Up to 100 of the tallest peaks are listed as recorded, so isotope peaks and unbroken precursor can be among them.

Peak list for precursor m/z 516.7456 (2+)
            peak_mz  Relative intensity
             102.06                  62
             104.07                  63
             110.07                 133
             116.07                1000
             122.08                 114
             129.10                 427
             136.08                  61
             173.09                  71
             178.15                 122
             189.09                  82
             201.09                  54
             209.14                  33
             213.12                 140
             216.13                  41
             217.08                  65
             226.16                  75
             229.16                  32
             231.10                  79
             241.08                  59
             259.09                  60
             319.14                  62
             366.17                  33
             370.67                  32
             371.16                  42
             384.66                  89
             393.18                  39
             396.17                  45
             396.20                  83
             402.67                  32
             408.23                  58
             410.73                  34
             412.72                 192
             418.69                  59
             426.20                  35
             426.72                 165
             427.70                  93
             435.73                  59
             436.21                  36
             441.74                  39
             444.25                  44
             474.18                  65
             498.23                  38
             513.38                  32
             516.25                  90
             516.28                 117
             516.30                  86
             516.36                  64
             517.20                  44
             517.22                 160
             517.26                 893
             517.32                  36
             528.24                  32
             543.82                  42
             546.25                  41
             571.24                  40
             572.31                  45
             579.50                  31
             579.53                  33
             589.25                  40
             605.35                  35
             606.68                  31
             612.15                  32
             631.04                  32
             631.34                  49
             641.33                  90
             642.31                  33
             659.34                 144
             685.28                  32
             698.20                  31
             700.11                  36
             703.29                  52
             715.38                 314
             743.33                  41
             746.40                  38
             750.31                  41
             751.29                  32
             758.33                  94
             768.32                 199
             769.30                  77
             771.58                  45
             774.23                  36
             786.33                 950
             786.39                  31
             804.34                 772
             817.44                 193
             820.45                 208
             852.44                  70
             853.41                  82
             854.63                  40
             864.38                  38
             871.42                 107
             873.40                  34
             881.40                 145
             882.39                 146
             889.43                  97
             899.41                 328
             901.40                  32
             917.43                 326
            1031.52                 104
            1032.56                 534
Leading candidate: EESKDNTIP
Est. probability: 99%
Modifications: none
Chemical formula: C42H69N11O19
Precursor mass error: -0.5 ppm
Explained intensity: 34%
Cleavages seen: 5 of 8
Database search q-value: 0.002
Protein: Centrosomal protein 20 (CEP20, Q96NB1)
Protein positions: 97-105
Neutral mass: 1031.477 Da
Order not fixed by the main ion series: S3-D5
Peak labels:
116.07	y1
786.33	b7-H2O
804.34	b7
899.41	b8-H2O
917.43	b8
889.43	a8
231.10	a2
102.06	a1
259.09	b2
241.08	b2-H2O
703.29	b6
444.25	y4
571.24	b5-H2O
589.25	b5
685.28	b6-H2O
402.67	b7²⁺
229.16	y2

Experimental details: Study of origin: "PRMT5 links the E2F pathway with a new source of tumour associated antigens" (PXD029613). The biological material was derived from Homo sapiens. The spectra come from peptides that were not subjected to protease digestion. Instrument of acquisition: Orbitrap Fusion Lumos.